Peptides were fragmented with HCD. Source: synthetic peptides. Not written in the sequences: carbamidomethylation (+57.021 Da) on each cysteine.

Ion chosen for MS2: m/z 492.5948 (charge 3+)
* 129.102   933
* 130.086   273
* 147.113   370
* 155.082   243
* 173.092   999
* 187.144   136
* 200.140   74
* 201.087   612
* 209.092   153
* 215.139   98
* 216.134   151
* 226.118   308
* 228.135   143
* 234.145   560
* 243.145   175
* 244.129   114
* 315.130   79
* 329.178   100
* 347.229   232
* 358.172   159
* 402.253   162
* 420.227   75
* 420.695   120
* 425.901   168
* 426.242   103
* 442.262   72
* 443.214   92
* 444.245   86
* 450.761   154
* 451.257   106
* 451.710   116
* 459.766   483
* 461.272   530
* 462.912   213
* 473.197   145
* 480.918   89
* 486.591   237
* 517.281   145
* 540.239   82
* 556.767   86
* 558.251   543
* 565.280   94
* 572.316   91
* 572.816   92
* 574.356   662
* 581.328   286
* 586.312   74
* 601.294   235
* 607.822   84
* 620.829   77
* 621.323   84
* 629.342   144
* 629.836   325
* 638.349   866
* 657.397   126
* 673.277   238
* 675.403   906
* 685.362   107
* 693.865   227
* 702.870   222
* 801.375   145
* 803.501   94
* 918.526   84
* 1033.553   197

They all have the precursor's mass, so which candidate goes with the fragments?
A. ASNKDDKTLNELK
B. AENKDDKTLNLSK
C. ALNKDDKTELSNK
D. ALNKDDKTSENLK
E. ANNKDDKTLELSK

Option B.

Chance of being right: 99%
Labelled peaks:
ion	m/z
y1	147.11
y2	234.15
y3	347.23
y4	461.27
y5	574.36
y6	675.40
y7	803.50
y7++	402.25
y8	918.53
y8++	459.77
y9	1033.55
y9++	517.28
y10++	581.33
y11++	638.35
y11+++	425.90
y12++	702.87
b2	201.09
b3	315.13
b5	558.25
b6	673.28
b7	801.38
b8++	451.71
b10++	565.28
y1-H2O	129.10
y1-NH3	130.09
y2-H2O	216.13
y4-NH3	444.25
y6-H2O	657.40
y8-H2O++	450.76
y8-NH3++	451.26
y10-H2O++	572.32
y10-NH3++	572.82
y11-H2O++	629.34
y11-NH3++	629.84
y12-H2O++	693.87
b5-H2O	540.24
b10-NH3++	556.77
a2	173.09
prec-H2O+++	486.59
TL-CO internal	187.14
LN-CO internal	200.14
TL internal	215.14
LN internal	228.14
NK internal	243.15
KD internal	244.13
NKD internal	358.17
TLNL internal	442.26
NKDD internal	473.20